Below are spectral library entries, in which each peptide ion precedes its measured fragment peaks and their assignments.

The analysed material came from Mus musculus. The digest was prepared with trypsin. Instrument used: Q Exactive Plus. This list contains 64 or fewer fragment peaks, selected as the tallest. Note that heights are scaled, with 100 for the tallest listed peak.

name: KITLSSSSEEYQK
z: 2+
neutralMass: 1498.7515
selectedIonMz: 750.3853
ms2:
  129.102: 100  # y1-H2O
  130.086: 6  # y1-NH3
  136.075: 14  # Imm-Y
  147.112: 9  # y1
  167.118: 1
  171.113: 4
  175.118: 7
  181.097: 2
  185.128: 5
  187.144: 9  # int IT-CO
  197.164: 14
  200.139: 1
  214.191: 4  # a2
  215.138: 6  # int IT
  224.176: 7  # b2-H2O
  225.160: 2  # b2-NH3
  239.151: 1
  240.135: 3
  242.186: 11  # b2
  257.160: 6  # y2-H2O
  258.144: 10  # y2-NH3
  271.179: 1
  275.104: 1
  275.172: 7  # y2
  281.196: 2
  292.130: 6  # int YQ
  307.212: 2
  309.117: 1
  315.237: 2  # a3
  327.131: 1
  343.234: 5  # b3
  346.125: 1  # int SEE
  428.322: 6  # a4
  438.235: 13  # y3
  438.300: 1
  451.266: 5
  456.321: 7  # b4
  515.353: 1
  547.320: 2
  567.276: 6  # y4
  607.222: 3
  696.325: 3  # y5
  741.378: 2  # prec-H2O²⁺
  741.870: 5  # prec-NH3²⁺
  783.355: 5  # y6
  813.417: 8
  821.352: 1
  870.381: 8  # y7
  933.488: 3  # b9
  957.413: 13  # y8
  984.411: 1
  1026.446: 2  # y9-H2O
  1044.445: 29  # y9
  1062.530: 10  # b10
  1122.511: 1
  1139.521: 1  # y10-H2O
  1157.529: 15  # y10
  1225.594: 4  # b11
  1226.575: 1
  1240.566: 4  # y11-H2O
  1258.581: 42  # y11
  1287.471: 1
  1353.650: 3  # b12
  1371.668: 10  # y12
Probability: 99%

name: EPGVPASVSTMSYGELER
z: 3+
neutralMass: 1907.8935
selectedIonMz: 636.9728
ms2:
  136.075: 46  # Imm-Y
  141.065: 4
  141.102: 11  # int PA-CO
  147.112: 5
  158.092: 5  # y1-NH3
  169.060: 19  # int GE-H2O
  169.097: 11  # int PA
  171.149: 4
  175.086: 10
  175.119: 34  # y1
  181.097: 4
  186.087: 77
  187.070: 4  # int GE
  197.128: 4  # int VP
  199.180: 16
  209.092: 12  # b2-H2O
  221.091: 14  # int YG
  223.107: 15
  227.175: 6
  229.116: 4
  238.119: 20
  254.150: 10  # int PGV
  256.129: 23  # a3
  278.112: 11
  299.171: 26
  304.161: 5  # y2
  327.202: 5
  337.186: 79
  355.197: 17  # a4
  356.190: 4
  365.182: 35  # b4-H2O
  383.191: 4  # b4
  417.248: 23  # y3
  424.218: 13
  442.229: 5  # int PASVS
  507.251: 10
  525.265: 11
  533.271: 11  # b6-H2O
  546.288: 11  # y4
  570.298: 4
  592.289: 5
  603.308: 92  # y5
  620.304: 10  # b7-H2O
  698.284: 15
  721.360: 4
  737.386: 5  # b8
  766.370: 53  # y6
  835.397: 5  # y7-H2O
  844.322: 14
  853.404: 100  # y7
  861.344: 53
  907.449: 5  # b10-H2O
  925.456: 11  # b10
  957.409: 14
  974.430: 47
  984.448: 30  # y8
  1045.530: 4
  1070.487: 10
  1085.489: 13  # y9
  1087.509: 20
  1136.505: 14
  1154.514: 4  # y10-H2O
  1172.503: 21
  1173.538: 5
Probability: 99%

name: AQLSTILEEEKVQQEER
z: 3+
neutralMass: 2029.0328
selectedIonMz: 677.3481
ms2:
  147.112: 34
  166.049: 12
  167.352: 8
  171.148: 8
  175.119: 34  # y1
  183.076: 50  # b2-NH3
  199.180: 16
  200.103: 100  # b2
  201.123: 10  # int LS
  215.139: 10  # int TI
  221.391: 8
  229.117: 14
  243.132: 11  # int LE
  260.142: 35
  284.160: 22  # int LST-H2O
  288.138: 8
  302.170: 10  # int LST
  304.159: 14  # y2
  313.187: 15  # b3
  359.173: 14
  506.733: 51
  514.760: 9
  535.288: 10
  639.300: 10
  652.310: 12  # y10²⁺
  689.320: 45  # y5
  708.850: 40  # y11²⁺
  765.396: 34  # y12²⁺
  788.389: 40  # y6
  815.921: 33  # y13²⁺
  859.433: 45  # y14²⁺
  915.401: 14
  915.969: 73  # y15²⁺
  917.464: 12
  932.438: 13
  1012.468: 76
  1174.568: 38  # y9
  1216.662: 11
  1303.603: 36  # y10
  1416.684: 19  # y11
Probability: 90%